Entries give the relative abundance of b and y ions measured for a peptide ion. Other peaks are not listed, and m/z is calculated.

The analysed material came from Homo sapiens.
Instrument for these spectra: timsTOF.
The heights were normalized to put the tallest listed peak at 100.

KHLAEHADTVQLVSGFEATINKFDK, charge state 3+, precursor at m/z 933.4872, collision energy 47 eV
721.891[100] b13++
615.815[79] b11++
394.214[66] b7++
502.251[65] b9++
867.452[62] b16++
765.407[58] b14++
551.786[52] b10++
379.245[46] b3
728.378[46] y13++
672.357[42] b12++
1269.647[41] y11
651.346[39] y5
537.303[39] y4
902.448[35] b8
579.325[33] b5
936.515[31] y8
1356.679[31] y12
865.478[27] y7
1065.557[27] y9
678.843[24] y12++
1074.558[22] b20++
764.430[6] y6

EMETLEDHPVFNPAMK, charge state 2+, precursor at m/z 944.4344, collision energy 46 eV
707.354[100] y6
733.307[67] b6
604.265[54] b5
903.476[53] y8
446.243[52] y4
1328.583[51] b11
1040.535[50] y9
491.181[46] b4
1284.604[33] y11
848.334[26] b7
806.423[11] y7
349.190[9] y3

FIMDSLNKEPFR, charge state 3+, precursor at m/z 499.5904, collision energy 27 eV
553.285[100] y9++
618.806[84] y10++
675.348[79] y11++
548.283[71] y4
676.378[61] y5
790.421[54] y6
419.240[49] y3
990.537[34] y8
1105.564[24] y9

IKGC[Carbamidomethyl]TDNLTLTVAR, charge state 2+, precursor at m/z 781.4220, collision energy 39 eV
660.404[100] y6
242.186[72] b2
902.440[58] b8
345.224[40] y3
675.313[40] b6
559.356[38] y5
1103.605[37] y10
446.272[33] y4
1263.636[33] y11
1116.572[32] b10
773.488[29] y7
887.531[27] y8
1316.688[21] b12
1003.488[21] b9
1320.658[16] y12
1002.558[14] y9

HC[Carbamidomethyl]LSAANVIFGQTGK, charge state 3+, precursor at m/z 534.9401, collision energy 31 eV
427.203[100] b8++
750.414[91] y7
569.250[65] b5
754.330[64] b7
305.182[60] y3
637.330[59] y6
298.097[53] b2
640.287[43] b6
490.262[42] y5
433.241[38] y4
853.398[35] b8
849.483[34] y8
966.483[29] b9
498.213[28] b4
377.669[26] b7++
411.181[16] b3

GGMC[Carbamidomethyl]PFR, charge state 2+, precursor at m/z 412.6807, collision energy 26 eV
419.240[100] y3
579.271[67] y4
710.311[34] y5
406.121[17] b4
322.187[15] y2
246.091[6] b3

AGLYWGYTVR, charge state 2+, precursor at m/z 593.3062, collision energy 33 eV
595.320[100] y5
781.399[49] y6
944.462[24] y7
405.213[22] b4
591.293[22] b5
1057.547[19] y8
538.298[8] y4

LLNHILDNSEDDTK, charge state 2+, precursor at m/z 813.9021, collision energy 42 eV
341.218[100] b3
1036.443[91] y9
478.277[73] b4
704.445[54] b6
591.361[52] b5
923.359[47] y8
1149.527[22] y10

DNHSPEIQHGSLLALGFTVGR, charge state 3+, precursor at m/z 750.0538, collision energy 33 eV
714.847[100] b13++
658.305[77] b12++
454.168[77] b4
397.177[70] b7++
636.346[68] y6
806.908[55] b15++
728.407[54] y14++
579.325[50] y5
897.997[50] y17++
941.513[48] y18++
664.378[46] y13++
849.470[46] y16++
908.952[46] b17++
331.209[44] y3
601.763[40] b11++
820.468[38] y8
432.257[36] y4
750.365[35] b14++
933.552[35] y9
921.406[33] b8
1046.636[33] y10
1190.689[32] y12
680.263[31] b6
793.348[30] b7
749.430[8] y7